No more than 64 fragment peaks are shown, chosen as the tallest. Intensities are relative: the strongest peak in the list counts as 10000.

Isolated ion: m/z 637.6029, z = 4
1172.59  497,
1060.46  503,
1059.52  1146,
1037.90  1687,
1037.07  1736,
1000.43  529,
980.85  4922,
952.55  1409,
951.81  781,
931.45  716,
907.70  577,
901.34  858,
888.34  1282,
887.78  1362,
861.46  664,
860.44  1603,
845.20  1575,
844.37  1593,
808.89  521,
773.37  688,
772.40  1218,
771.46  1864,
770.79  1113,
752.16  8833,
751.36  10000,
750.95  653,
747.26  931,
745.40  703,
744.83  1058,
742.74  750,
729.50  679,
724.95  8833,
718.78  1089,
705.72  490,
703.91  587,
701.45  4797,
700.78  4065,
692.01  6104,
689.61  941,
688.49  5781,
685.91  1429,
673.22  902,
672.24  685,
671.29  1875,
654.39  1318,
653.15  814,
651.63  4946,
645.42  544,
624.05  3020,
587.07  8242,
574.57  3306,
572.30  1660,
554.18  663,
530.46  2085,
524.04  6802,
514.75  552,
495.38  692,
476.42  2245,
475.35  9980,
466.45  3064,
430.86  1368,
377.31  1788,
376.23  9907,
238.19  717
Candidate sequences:
* [TMT6plex]-MQEEIAQLEVTGESGAGLVK[TMT6plex] - 99%
Elemental formula: C104[13C]8H189N25[15N]2O37S
Calculated mass: 2546.3667 Da
Cleavages seen: 13 of 19
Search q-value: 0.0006
From protein: Nucleoid-associated protein YbaB (ybaB, P0A8B7)
Residues: 24-43
Taxon: Escherichia coli
Residues the ladder does not order: M1-E4, I5-A6, E13-S14, G15-A16
Fragment assignments:
y2++	238.19
y1	376.23
y1 isotope	377.31
y7++ or b5++	430.86
b6++	466.45
y2	475.35
y2 isotope	476.42
y8++	495.38
y9++	524.04
b7++	530.46
y10++	574.57
y11++	624.05
y4	645.42
y12++	688.49
b10-H2O++	692.01
b10++	700.78
y13++	744.83
b4	747.26
b11++	751.36
b12-H2O++	770.79
y14++	808.89
b13++ or y15++	844.37
y7 or b5	860.44
b14++	887.78
y16++	901.34
b6	931.45
b16++	951.81
b17++	980.85
b18++	1037.07
b7	1059.52
b7 isotope	1060.46
b8	1172.59

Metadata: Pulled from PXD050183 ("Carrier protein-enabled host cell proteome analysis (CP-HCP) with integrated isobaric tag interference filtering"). Species of origin: Escherichia coli. Recorded for this sample: strain: DH5-alpha; material: cell lysate digest; medium: LB broth. Digested with trypsin. MS instrument: Orbitrap Fusion | fragmentation: CID. Low-resolution MS/MS; allow 0.5 m/z on fragment masses.